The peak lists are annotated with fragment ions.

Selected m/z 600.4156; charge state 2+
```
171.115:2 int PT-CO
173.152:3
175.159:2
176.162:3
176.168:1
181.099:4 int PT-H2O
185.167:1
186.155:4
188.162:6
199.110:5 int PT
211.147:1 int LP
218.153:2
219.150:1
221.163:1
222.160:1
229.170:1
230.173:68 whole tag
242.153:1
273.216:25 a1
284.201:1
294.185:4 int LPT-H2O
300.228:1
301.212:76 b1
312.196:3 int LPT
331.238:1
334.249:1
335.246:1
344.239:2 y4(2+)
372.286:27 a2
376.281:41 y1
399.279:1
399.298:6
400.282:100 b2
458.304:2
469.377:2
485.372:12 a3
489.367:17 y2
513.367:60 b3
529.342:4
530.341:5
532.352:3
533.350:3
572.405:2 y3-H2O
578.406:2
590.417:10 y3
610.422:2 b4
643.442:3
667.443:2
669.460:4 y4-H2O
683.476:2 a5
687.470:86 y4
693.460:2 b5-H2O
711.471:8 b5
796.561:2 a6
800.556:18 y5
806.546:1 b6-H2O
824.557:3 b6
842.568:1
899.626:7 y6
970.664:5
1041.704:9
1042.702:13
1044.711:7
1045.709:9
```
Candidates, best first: {"[+229.1629]-AVLPTIK[+229.1629]": "firm"}
PTMs: a TMT 6/10/11-plex tag on the N-terminus and a TMT 6/10/11-plex tag on K7; Elemental formula: C51[13C]8H104N10[15N]2O13; Calculated mass: 1198.8055 Da; Precursor error: +9.3 ppm; Cleavages seen: 6 of 6; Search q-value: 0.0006; Observed mass: 1198.817 Da; Order taken from the database: none

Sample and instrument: This one is from Desulfitobacterium hafniense DCB-2. For digestion, trypsin was used. Spectra were recorded on Orbitrap Fusion Lumos using HCD fragmentation.